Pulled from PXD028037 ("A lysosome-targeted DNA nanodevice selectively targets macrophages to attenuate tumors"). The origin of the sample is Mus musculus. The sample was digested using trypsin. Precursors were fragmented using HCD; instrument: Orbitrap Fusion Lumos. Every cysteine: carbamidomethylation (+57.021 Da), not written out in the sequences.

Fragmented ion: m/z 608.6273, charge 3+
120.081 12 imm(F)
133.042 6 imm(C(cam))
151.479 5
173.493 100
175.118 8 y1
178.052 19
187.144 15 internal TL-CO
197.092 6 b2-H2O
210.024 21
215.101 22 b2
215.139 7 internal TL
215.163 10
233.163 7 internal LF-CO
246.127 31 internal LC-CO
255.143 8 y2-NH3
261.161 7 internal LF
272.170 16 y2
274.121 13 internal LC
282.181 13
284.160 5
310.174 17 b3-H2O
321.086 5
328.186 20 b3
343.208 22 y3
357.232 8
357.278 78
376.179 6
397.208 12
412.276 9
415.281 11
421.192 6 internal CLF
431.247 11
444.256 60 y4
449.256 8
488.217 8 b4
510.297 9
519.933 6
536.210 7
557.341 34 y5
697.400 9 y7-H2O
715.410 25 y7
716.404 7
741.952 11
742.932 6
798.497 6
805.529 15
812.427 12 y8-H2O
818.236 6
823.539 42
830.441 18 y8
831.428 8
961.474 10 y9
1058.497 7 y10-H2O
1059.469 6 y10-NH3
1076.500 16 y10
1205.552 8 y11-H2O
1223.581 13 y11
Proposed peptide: (+42.01)-ATLCLFDMDGTLTAPR
Confidence: high
PTMs: acetylation on the N-terminus | Elemental formula: C78H126N20O26S2 | Theoretical neutral mass: 1822.8594 Da | Explained intensity: 50% | Backbone bonds with an ion: 13 of 15 | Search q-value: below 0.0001 | Precursor neutral mass: 1822.860 Da